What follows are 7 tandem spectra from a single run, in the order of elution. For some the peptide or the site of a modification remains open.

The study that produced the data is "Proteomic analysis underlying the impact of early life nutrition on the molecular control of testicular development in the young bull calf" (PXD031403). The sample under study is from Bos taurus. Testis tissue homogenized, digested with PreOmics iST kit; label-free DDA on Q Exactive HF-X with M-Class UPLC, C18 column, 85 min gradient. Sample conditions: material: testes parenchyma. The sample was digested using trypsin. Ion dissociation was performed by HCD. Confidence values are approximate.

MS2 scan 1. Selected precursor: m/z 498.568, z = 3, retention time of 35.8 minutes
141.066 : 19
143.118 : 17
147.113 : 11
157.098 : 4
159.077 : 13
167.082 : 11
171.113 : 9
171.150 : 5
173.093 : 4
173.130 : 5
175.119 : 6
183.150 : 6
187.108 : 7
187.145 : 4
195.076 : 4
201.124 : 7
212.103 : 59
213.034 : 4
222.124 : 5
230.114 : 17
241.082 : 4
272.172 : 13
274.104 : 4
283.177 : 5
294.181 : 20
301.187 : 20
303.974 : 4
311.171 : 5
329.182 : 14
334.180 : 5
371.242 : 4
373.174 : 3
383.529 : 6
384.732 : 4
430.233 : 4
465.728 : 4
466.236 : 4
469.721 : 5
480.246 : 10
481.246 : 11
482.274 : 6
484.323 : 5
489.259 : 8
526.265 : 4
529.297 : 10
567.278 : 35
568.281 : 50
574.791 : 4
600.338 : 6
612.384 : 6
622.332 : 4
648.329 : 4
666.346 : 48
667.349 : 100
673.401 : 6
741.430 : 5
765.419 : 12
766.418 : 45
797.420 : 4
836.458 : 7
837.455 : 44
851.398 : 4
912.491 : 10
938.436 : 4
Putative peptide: EESPLSTGEHAHLS
Match confidence: fair
Runners-up: none in contention
Matched peaks: {"y8": 851.40, "y9": 938.44, "y9^2+": 469.72, "y10^2+": 526.27, "y11^2+": 574.79, "y11^3+": 383.53, "y2-H2O": 201.12, "b2-H2O": 241.08}

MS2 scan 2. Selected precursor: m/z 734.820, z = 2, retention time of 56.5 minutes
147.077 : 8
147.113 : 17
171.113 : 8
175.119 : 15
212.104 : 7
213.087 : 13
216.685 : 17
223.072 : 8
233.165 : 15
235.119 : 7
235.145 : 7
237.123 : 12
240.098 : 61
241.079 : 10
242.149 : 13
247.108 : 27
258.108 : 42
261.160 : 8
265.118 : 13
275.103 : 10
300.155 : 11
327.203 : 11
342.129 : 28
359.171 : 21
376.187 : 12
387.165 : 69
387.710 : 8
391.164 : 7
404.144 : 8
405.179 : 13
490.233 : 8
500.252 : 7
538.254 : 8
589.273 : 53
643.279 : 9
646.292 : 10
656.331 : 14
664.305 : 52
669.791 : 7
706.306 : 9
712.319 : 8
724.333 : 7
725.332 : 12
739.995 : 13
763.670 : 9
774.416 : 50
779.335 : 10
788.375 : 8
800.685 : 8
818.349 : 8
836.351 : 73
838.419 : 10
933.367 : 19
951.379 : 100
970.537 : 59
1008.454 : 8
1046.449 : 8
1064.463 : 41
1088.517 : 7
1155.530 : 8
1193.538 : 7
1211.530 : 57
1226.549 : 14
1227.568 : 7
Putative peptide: EQFLDGDGW(+15.99)TER
Match confidence: fair
Runners-up: none in contention
Matched peaks: {"y1": 175.12, "y5": 664.31, "y6": 779.34, "y7": 836.35, "y8": 951.38, "y9": 1064.46, "y10": 1211.53, "b2": 258.11, "b3": 405.18, "y4-H2O": 589.27, "y5-H2O": 646.29, "y7-H2O": 818.35, "y8-H2O": 933.37, "y9-H2O": 1046.45, "b2-H2O": 240.10, "b2-NH3": 241.08, "b3-H2O": 387.17, "b4-H2O": 500.25, "internal FL-CO": 233.17, "internal FL": 261.16, "internal FLD": 376.19}

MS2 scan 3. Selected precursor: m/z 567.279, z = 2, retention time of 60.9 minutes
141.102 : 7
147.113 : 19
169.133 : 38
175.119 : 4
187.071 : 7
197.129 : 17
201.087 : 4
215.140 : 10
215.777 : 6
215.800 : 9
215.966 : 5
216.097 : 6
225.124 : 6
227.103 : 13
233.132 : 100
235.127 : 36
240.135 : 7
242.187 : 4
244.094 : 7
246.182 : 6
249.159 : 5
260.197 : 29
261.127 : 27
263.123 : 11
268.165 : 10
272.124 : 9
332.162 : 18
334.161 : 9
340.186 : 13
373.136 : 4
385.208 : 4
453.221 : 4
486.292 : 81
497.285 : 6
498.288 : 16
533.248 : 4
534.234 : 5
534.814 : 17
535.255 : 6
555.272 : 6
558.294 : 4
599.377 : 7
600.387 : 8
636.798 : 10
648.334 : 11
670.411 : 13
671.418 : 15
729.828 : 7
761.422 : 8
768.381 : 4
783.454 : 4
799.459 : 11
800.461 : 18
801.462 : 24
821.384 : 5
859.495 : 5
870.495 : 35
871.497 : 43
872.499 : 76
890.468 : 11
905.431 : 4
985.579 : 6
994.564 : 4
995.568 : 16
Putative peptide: NEEILN(+0.98)C(+57.02)LK
Match confidence: fair
Runners-up: none in contention
Matched peaks: {"y1": 147.11, "y2": 260.20, "y4": 535.26, "y5": 648.33, "y6": 761.42, "y7": 890.47, "b2": 244.09, "b3": 373.14, "y2-H2O": 242.19, "a2": 216.10}

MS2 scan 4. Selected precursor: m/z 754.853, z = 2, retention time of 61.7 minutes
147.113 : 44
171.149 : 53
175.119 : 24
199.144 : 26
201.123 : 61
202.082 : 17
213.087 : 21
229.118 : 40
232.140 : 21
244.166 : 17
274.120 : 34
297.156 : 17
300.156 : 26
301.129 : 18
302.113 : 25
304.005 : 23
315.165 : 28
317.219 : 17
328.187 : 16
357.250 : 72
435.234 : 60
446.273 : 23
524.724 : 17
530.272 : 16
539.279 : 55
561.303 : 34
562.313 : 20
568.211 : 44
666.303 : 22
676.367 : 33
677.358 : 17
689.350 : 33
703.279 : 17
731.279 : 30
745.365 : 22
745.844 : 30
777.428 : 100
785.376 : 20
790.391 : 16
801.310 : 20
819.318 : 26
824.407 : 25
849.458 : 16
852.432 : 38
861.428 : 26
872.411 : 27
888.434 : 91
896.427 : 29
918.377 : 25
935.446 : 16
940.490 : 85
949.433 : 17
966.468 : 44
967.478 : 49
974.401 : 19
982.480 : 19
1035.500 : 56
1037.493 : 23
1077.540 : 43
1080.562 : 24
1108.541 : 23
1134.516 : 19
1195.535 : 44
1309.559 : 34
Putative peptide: DWEHYTAAVPYR with an M+1 precursor
Match confidence: firm
Runners-up: none in contention
Mods: none
From protein: 7-dehydrocholesterol reductase (DHCR7, Q5E9J5)
Taxon: Bos taurus
Order not shown by the fragments: D1-W2, T6-A8, P10-Y11
Matched peaks: {"y1": 175.12, "y3": 435.23, "y7": 777.43, "y8": 940.49, "y9": 1077.54, "y9^2+": 539.28, "b2": 302.11, "b4": 568.21, "b5": 731.28, "b8": 974.40, "y9-H2O^2+": 530.27, "a2": 274.12, "a5": 703.28, "precursor-NH3^2+": 745.84}

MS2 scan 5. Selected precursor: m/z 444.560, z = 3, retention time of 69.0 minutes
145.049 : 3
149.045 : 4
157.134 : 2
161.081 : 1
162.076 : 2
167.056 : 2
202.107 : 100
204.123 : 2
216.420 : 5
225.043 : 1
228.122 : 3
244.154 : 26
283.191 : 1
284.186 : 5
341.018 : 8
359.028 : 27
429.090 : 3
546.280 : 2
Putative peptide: LALDMEIHAYR
Match confidence: tentative
Runners-up: none in contention
Matched peaks: {"y4": 546.28, "y2-NH3^2+": 161.08, "a2": 157.13}

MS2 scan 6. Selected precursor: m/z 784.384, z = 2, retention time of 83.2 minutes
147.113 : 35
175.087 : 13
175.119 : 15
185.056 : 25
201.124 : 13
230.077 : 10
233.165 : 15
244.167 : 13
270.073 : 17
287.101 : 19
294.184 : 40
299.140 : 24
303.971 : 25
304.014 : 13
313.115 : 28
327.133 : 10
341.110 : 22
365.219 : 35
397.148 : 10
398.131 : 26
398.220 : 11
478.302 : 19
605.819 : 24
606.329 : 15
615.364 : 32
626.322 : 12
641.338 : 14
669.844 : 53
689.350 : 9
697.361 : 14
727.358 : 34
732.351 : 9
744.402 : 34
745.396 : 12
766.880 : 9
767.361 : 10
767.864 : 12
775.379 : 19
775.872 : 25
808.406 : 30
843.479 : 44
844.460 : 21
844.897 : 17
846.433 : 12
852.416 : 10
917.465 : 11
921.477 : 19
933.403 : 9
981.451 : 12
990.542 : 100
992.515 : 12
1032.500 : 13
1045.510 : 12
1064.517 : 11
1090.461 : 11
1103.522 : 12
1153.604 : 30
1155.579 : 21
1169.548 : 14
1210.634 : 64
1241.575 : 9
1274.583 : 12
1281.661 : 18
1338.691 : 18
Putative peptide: NN(+0.98)GAGYFVEHLAFK
Match confidence: firm
Runners-up: none in contention
Mods: deamidation on N2
From protein: Cytochrome b-c1 complex subunit 1, mitochondrial (UQCRC1, P31800)
Taxon: Bos taurus
Order not shown by the fragments: none
Matched peaks: {"y1": 147.11, "y2": 294.18, "y3": 365.22, "y4": 478.30, "y5": 615.36, "y6": 744.40, "y7": 843.48, "y8": 990.54, "y9": 1153.60, "y10": 1210.63, "y10^2+": 605.82, "y11": 1281.66, "y11^2+": 641.34, "y12": 1338.69, "y12^2+": 669.84, "y13^2+": 727.36, "b2": 230.08, "b3": 287.10, "b10": 1090.46, "b12": 1274.58, "b3-NH3": 270.07, "b4-NH3": 341.11, "b5-H2O": 397.15, "b5-NH3": 398.13, "precursor-H2O^2+": 775.38, "precursor-NH3^2+": 775.87}

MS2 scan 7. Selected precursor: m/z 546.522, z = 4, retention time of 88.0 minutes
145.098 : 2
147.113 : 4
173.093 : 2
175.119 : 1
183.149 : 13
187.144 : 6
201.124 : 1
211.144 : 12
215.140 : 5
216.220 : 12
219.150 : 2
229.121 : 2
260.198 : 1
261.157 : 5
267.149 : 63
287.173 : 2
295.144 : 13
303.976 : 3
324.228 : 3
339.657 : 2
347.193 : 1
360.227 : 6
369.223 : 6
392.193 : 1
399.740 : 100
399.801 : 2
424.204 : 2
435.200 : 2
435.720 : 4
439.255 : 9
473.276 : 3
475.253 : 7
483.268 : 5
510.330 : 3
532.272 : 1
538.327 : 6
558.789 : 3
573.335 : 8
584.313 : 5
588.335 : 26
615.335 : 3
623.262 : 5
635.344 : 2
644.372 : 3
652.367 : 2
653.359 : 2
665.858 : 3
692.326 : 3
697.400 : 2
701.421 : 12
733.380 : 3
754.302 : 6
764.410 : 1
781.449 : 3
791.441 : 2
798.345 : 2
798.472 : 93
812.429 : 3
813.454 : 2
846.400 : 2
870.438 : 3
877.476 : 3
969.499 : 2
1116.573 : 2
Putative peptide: PAHEMGMVTIFVHDTDAALK
Match confidence: good
Runners-up: none in contention
Mods: none
From protein: Epoxide hydrolase 2 (EPHX2, F6QS88)
Taxon: Bos taurus
Order not shown by the fragments: P1-E4, M5-G6, D14-A18
Matched peaks: {"y1": 147.11, "y2": 260.20, "y7": 733.38, "y8": 870.44, "y8^2+": 435.72, "y9": 969.50, "y10": 1116.57, "y10^2+": 558.79, "y11^2+": 615.34, "y12^2+": 665.86, "b4": 435.20, "b6": 623.26, "b7": 754.30}